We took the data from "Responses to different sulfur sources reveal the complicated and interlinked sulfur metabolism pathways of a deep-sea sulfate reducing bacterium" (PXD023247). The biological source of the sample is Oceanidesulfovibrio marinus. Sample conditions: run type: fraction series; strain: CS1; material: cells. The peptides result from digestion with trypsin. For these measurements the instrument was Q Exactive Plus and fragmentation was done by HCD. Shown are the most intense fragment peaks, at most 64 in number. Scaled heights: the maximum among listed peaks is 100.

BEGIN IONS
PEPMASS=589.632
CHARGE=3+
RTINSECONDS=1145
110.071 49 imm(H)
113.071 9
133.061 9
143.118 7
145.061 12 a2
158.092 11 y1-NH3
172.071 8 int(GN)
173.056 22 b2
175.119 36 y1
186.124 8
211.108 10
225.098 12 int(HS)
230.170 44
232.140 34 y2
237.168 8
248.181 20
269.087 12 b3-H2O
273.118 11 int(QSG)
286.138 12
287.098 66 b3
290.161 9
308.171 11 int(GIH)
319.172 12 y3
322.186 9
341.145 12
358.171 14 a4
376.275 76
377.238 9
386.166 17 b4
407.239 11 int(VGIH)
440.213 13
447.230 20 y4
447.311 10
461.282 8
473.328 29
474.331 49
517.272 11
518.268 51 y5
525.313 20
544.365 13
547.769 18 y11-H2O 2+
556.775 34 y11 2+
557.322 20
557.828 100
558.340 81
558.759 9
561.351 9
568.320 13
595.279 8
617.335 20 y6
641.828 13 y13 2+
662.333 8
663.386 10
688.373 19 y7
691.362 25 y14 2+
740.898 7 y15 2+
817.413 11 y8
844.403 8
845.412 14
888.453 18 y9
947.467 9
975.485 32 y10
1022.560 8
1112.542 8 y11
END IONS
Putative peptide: DGNVVGIHSAEAVAQSGR
Chance of being right: 99%
Elemental formula: C72H119N25O27; Calculated mass: 1765.8707 Da; Explained intensity: 47%; From protein: ABC transporter ATP-binding protein (DQK91_11300, A0A6P1ZG60); Residues: 215-232; Protein's organism: Oceanidesulfovibrio marinus; Residues whose order the peaks leave open: D1-G2, G6-I7